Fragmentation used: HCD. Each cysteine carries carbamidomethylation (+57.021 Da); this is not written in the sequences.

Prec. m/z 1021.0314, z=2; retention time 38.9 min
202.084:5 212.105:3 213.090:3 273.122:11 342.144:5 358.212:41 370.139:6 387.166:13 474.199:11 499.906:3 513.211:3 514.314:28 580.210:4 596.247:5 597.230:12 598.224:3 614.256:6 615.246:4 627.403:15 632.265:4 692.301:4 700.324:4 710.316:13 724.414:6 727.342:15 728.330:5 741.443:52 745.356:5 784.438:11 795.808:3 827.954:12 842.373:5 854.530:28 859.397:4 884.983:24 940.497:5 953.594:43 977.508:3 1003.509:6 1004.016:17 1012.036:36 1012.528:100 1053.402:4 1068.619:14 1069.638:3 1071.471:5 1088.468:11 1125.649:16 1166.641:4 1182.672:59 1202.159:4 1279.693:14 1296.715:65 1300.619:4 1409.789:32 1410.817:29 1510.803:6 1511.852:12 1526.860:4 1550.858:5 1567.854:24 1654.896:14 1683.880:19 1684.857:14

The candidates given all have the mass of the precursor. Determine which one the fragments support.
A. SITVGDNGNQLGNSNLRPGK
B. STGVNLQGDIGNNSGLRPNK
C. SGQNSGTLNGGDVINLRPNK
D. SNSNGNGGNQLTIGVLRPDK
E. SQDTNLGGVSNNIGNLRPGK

The peptide is SGQNSGTLNGGDVINLRPNK (C). Count of matched b and y ions: 1 for A, 4 for B, 25 for C, 3 for D and 4 for E.

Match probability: 0.99
Fragment ions: 202.084 is NS internal | 212.105 is PN internal | 273.122 is b3 | 358.212 is y3 | 370.139 is b4-17 | 387.166 is b4 | 474.199 is b5 | 513.211 is b6-18 | 514.314 is y4 | 614.256 is b7-18 | 615.246 is b7-17 | 627.403 is y5 | 632.265 is b7 | 724.414 is y6-17 | 727.342 is b8-18 | 728.330 is b8-17 | 741.443 is y6 | 745.356 is b8 | 784.438 is y15^2 | 827.954 is y16^2 | 842.373 is b9-17 | 854.530 is y7 | 859.397 is b9 | 884.983 is y17^2 | 940.497 is y18-17^2 | 953.594 is y8 | 977.508 is y19^2 | 1012.036 is p-18^2 | 1012.528 is p-17^2 | 1068.619 is y9 | 1088.468 is b12 | 1125.649 is y10 | 1182.672 is y11 | 1279.693 is y12-17 | 1296.715 is y12 | 1300.619 is b14 | 1409.789 is y13 | 1550.858 is y15-17 | 1567.854 is y15 | 1654.896 is y16